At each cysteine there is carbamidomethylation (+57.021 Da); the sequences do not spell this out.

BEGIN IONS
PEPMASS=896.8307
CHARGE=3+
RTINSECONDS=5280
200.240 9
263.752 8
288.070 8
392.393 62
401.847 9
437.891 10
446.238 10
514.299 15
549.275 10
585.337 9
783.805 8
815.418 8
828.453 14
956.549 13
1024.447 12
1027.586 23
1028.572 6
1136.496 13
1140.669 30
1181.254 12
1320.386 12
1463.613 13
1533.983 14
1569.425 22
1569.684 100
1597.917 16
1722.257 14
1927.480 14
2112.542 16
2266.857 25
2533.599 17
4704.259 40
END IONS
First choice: GLSFAENFLLSGAAAVIAKTAAAPIER
Assignment confidence: low, 60%
Measured neutral mass: 2687.470 Da
Fragment assignments: {"514.299": "y4", "585.337": "y5", "828.453": "y8", "956.549": "y9", "1027.586": "y10", "1140.669": "y11"}

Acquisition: The sample analysed here came from Schistosoma mansoni. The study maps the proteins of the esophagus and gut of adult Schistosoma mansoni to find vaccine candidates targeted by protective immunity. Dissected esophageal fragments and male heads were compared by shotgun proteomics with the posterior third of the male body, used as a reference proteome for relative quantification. Sample details: material: esophageal fragment; time: adult, 45 days after mouse infection. The protease used was trypsin.